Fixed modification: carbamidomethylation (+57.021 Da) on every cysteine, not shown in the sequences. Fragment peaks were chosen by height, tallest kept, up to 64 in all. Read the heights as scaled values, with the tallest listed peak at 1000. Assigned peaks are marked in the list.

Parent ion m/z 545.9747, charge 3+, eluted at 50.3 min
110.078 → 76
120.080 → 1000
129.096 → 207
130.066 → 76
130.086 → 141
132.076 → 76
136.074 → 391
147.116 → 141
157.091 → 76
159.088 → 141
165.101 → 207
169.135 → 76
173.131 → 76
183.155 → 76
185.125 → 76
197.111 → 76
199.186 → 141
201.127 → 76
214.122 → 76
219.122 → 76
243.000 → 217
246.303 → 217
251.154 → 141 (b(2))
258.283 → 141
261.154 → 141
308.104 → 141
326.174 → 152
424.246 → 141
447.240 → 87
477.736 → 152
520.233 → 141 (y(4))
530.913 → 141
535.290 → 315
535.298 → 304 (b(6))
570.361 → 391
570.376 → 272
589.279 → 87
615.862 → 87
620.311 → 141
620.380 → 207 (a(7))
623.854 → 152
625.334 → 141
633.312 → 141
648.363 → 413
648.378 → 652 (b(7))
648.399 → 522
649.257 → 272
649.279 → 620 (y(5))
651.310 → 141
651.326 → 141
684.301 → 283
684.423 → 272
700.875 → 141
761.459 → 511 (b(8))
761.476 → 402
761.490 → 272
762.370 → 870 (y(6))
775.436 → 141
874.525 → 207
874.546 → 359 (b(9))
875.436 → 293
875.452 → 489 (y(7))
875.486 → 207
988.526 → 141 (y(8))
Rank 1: HLGGIGLILIEDETR (prob. 99%)
Modifications: none | Elemental formula: C72H122N20O23 | Theoretical neutral mass: 1634.8992 Da | Error: +1.9 ppm | Neutral mass: 1634.902 Da | Order not fixed by the main ion series: H1-L2, G3-G6, D12-R15

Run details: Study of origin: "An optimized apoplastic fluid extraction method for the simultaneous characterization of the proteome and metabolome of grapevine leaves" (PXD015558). Material from Vitis vinifera was analysed. Experimental condition: material: leaf apoplastic fluid; extract: apoplastic proteins, methanol/ammonium acetate precipitated, in-gel trypsin digest. Proteins were cut into peptides with trypsin. Note that the instrument was TripleTOF 6600.